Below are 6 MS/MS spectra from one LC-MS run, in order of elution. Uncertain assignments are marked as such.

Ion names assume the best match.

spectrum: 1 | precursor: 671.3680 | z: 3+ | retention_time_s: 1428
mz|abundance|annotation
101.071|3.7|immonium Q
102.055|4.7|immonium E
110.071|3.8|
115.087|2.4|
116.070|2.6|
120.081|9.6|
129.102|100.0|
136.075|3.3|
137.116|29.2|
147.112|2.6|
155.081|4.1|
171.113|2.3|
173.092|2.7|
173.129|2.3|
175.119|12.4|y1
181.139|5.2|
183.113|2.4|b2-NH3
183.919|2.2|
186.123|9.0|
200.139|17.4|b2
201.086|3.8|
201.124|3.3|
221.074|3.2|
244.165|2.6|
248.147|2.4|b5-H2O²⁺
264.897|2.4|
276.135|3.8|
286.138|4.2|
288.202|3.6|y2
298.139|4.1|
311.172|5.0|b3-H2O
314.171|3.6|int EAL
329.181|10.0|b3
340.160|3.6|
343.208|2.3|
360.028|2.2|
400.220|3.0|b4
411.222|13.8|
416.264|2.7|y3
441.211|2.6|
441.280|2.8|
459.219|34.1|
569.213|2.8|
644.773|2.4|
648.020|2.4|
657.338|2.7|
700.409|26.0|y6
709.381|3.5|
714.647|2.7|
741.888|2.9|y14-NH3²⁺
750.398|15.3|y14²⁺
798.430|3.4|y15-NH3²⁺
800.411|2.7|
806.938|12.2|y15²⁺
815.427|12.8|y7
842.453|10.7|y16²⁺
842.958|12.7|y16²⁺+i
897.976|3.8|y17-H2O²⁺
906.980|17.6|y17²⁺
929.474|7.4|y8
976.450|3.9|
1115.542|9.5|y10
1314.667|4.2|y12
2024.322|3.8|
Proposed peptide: AKEALGKAKDANN[+0.9840]GNLQLR (confidence 98%)

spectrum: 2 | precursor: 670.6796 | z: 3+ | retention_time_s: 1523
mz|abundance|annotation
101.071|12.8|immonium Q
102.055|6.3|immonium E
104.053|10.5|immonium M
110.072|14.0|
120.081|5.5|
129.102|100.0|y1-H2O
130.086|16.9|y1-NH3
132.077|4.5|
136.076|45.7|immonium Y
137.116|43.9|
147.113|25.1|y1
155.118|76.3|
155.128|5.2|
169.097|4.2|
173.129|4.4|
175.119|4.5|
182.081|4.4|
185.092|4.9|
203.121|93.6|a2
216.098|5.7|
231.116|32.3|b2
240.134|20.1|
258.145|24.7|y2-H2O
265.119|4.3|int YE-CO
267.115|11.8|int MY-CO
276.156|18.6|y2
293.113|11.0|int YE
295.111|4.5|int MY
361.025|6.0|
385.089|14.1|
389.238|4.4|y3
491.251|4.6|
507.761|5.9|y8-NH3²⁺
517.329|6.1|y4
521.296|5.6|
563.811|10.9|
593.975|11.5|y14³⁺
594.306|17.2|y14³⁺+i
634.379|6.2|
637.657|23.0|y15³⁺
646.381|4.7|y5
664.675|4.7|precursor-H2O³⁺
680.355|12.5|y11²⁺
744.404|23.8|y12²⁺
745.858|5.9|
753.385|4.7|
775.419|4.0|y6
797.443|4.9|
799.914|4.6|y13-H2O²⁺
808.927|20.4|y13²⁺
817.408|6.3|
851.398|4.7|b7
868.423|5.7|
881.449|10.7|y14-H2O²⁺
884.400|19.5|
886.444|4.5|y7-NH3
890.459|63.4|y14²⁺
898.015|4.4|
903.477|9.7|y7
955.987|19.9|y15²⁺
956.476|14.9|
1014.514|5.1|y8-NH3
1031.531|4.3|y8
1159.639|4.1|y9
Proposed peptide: VMYEKEAKQQEEKIEK (confidence 99%)

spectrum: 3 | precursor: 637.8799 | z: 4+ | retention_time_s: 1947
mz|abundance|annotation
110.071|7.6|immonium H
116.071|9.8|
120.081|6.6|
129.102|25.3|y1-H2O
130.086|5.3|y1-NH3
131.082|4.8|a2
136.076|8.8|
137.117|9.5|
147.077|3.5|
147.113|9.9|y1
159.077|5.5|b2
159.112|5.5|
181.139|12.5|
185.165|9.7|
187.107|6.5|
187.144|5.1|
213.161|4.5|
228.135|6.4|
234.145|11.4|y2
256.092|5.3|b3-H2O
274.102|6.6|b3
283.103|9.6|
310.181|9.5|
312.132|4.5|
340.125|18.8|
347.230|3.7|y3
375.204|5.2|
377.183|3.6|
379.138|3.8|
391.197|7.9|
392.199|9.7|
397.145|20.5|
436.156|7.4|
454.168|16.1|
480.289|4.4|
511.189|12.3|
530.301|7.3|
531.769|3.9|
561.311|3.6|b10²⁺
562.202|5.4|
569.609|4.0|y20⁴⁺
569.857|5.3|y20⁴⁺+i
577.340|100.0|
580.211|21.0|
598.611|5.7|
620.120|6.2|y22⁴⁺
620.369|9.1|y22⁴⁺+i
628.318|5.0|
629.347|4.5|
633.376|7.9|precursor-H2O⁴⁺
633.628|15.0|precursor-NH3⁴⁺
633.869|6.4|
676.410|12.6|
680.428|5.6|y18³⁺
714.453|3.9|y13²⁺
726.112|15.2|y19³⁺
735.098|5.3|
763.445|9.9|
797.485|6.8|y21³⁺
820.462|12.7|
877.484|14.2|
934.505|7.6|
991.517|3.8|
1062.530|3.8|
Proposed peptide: ASDVHEVRKVLGEKGKNIKIISK (confidence 90%)

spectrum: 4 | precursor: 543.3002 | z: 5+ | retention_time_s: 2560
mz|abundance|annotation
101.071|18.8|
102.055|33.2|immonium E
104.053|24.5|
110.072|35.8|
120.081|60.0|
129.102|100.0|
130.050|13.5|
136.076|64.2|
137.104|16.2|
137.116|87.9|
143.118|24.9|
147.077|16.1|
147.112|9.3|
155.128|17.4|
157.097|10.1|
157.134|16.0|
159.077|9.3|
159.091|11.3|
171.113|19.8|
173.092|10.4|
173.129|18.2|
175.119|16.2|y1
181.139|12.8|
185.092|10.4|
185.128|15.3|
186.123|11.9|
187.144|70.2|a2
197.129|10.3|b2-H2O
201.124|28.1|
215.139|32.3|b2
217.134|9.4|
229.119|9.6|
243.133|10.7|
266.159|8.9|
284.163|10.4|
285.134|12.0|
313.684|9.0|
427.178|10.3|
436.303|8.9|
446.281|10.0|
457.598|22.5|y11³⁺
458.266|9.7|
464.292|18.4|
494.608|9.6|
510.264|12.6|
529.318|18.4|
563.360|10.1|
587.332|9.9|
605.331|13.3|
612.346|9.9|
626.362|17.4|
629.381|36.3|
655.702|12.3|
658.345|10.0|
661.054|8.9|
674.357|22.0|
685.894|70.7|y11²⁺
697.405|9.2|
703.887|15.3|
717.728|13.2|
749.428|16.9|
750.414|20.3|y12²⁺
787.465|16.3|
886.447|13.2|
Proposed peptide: TLTGKEIEIDIEPTDKVERIKER (confidence 60%) / other (confidence 40%)

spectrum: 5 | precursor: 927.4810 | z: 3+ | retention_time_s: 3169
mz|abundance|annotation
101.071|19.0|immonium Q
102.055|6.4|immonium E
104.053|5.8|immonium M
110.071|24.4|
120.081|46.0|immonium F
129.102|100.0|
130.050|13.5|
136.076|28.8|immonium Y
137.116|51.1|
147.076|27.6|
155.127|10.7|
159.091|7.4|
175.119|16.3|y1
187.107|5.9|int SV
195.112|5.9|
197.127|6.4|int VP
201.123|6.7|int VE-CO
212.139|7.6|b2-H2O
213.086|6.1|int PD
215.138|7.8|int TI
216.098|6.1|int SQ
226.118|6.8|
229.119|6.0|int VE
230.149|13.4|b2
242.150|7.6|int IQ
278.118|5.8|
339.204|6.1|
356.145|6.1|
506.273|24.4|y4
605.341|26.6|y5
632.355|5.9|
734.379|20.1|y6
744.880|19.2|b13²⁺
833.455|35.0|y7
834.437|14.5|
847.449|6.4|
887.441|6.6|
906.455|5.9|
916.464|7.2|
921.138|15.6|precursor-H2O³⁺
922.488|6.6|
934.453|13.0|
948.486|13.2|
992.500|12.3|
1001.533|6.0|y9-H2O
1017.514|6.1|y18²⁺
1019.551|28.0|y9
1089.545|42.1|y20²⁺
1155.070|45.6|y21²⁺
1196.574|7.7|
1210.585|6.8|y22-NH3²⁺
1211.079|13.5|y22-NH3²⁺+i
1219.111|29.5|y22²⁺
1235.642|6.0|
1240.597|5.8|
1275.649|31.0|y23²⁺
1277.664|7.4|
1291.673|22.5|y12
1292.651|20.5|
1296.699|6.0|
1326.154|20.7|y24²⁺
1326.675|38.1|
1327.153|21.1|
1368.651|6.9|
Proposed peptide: KTIQMGSFRINPDGSQSVVEVPYAR as its M+1 isotope (confidence 90%)

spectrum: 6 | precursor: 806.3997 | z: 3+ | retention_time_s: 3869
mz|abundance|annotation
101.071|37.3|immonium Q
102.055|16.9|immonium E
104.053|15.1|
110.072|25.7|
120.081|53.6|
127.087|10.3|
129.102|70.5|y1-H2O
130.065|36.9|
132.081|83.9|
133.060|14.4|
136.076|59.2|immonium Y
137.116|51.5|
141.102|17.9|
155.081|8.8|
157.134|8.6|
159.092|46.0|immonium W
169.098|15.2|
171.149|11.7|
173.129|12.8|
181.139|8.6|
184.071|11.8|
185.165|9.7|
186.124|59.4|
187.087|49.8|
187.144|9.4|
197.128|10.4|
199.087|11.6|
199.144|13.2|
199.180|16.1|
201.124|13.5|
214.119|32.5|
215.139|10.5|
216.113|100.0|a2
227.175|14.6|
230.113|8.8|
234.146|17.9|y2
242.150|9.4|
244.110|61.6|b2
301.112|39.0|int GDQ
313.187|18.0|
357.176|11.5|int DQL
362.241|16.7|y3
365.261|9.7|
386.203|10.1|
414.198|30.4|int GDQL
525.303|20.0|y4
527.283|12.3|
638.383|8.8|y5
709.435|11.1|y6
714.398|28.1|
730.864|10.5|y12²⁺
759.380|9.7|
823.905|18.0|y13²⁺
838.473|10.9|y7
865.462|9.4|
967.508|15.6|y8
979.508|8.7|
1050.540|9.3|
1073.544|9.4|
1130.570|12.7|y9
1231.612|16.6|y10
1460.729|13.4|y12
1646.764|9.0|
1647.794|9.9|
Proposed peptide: GWGDQLIWTQTYEEALYKSK as its M+1 isotope (confidence 90%)

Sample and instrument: The analysed material came from Homo sapiens. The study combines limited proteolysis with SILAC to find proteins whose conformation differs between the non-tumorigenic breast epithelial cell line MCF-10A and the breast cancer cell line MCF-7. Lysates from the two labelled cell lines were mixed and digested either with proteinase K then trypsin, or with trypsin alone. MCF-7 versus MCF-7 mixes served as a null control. Proteins were digested with trypsin. The experiment used HCD for fragmentation.